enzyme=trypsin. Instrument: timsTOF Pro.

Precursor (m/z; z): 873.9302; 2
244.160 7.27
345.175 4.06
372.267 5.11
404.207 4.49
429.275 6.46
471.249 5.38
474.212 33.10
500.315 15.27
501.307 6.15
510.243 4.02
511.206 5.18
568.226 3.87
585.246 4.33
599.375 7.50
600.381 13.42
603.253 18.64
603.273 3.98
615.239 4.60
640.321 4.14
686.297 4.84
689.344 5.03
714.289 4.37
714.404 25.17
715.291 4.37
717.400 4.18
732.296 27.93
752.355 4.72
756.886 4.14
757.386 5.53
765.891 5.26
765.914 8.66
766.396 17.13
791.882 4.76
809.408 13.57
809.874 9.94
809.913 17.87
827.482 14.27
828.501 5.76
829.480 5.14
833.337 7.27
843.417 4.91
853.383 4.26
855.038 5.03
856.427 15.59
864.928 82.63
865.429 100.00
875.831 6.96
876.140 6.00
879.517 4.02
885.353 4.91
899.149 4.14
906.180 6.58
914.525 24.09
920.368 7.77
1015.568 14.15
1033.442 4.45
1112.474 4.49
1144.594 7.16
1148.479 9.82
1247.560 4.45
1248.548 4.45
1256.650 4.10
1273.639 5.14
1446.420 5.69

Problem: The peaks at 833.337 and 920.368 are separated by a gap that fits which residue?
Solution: The residue matching the gap of 87.031 is serine (S), residue mass 87.032.

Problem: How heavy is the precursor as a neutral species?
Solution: The value is 1745.846 Da, the product of (m/z − 1.00728) and 2.

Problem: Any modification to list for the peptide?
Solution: No reportable modification.

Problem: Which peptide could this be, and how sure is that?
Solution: ESKEEETSIDVAGKPK - very high, 99%

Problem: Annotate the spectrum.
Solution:
ion	m/z
y2	244.160
b3	345.175
y4	429.275
b4	474.212
y5	500.315
b5-H2O	585.246
y6	599.375
b5	603.253
b6-H2O	714.289
y7	714.404
b6	732.296
b14++	752.355
y14-H2O++	756.886
y14-NH3++	757.386
y14++	765.891
b15-H2O++	791.882
y15++	809.408
y15++ iso1	809.913
y8	827.482
b7	833.337
p-H2O++	864.928
p-NH3++	865.429
y9	914.525
b8	920.368
y10	1015.568
b9	1033.442
y11	1144.594
b10	1148.479
b11	1247.560
y12-NH3	1256.650
y12	1273.639